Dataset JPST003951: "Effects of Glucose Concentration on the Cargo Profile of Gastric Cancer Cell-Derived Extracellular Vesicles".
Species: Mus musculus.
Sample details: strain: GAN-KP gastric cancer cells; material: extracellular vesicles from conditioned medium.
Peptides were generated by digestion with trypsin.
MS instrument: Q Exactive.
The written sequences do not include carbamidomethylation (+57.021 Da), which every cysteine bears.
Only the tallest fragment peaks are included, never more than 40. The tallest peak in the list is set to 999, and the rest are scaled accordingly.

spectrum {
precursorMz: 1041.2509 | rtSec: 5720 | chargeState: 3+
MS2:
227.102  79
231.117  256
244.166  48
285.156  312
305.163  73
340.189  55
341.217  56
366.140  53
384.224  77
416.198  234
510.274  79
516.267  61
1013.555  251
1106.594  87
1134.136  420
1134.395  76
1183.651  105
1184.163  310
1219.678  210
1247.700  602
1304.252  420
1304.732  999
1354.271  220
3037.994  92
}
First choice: MVGQVLGAVGALPEIFTELEISYFLLRR
Confidence: fairly high, 90%
PTMs: none
Precursor error: +8.4 ppm
Matched intensity: 55%
Precursor neutral mass: 3120.731 Da
Interpreted peaks: internal PE at 227.102, b2 at 231.117, internal VGQ at 285.156, internal LPE at 340.189, internal QVL at 341.217, internal VGQV at 384.224, b4 at 416.198, y16 2+ at 1013.555, y19 2+ at 1134.136, y20 2+ at 1183.651, y22 2+ at 1247.700, y23 2+ at 1304.252